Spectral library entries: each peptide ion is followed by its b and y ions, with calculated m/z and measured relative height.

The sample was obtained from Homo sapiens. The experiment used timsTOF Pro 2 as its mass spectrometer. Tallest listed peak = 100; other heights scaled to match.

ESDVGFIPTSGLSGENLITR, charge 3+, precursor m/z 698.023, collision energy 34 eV
748.351=100.0 <b7>
431.177=96.0 <b4>
635.267=92.8 <b6>
389.251=84.8 <y3>
672.859=74.0 <y13^2>
889.474=72.4 <y8>
332.109=66.4 <b3>
624.333=56.4 <y12^2>
1146.611=52.0 <y11>
1002.558=47.2 <y9>
745.420=44.8 <y6>
1059.579=44.0 <y10>
1344.712=39.6 <y13>
488.199=37.6 <b5>
530.293=33.2 <y10^2>
616.378=25.6 <y5>
802.442=23.2 <y7>
845.404=18.0 <b8>
1090.505=13.2 <b11>
1203.589=4.0 <b12>

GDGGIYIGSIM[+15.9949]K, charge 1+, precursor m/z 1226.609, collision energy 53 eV
551.286=100.0 <y5>
820.384=35.6 <b9>
563.246=34.0 <b6>
827.433=33.7 <y7>
664.370=30.4 <y6>
1054.560=22.2 <y10>
997.539=15.5 <y9>

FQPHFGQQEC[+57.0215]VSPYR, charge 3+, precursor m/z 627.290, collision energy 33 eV
621.336=100.0 <y5>
522.267=59.3 <y4>
781.366=57.0 <y6>
802.867=54.3 <y13^2>
391.187=33.5 <y6^2>
276.134=33.0 <b2>
455.708=29.8 <y7^2>
311.171=29.6 <y5^2>
485.730=29.1 <b8^2>
714.336=25.6 <b6>
970.453=23.6 <b8>
1038.467=23.5 <y8>
435.235=23.1 <y3>
866.897=21.3 <y14^2>
510.246=20.6 <b4>
754.341=18.7 <y12^2>
910.409=18.3 <y7>
550.251=15.5 <b9^2>
1099.496=15.3 <b9>
657.314=12.0 <b5>
1223.547=8.8 <y10>
842.394=6.0 <b7>

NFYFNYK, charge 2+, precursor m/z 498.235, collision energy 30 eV
571.287=100.0 <y4>
262.119=98.0 <b2>
734.351=87.3 <y5>
425.182=55.1 <b3>
310.176=40.7 <y2>
881.419=33.7 <y6>
424.219=28.8 <y3>
572.250=23.2 <b4>

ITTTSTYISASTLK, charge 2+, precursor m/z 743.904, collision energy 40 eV
417.234=100.0 <b4>
882.493=96.9 <y8>
606.346=91.9 <y6>
719.430=79.5 <y7>
1070.573=76.4 <y10>
361.245=72.1 <y3>
1272.668=54.6 <y12>
1171.620=49.7 <y11>
983.541=47.2 <y9>
448.277=40.4 <y4>
1227.610=40.4 <b12>

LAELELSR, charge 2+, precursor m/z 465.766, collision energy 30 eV
817.441=100.0 <y7>
504.278=92.7 <y4>
262.151=80.7 <y2>
617.362=67.8 <y5>
375.235=59.2 <y3>
746.404=56.6 <y6>
314.171=47.6 <b3>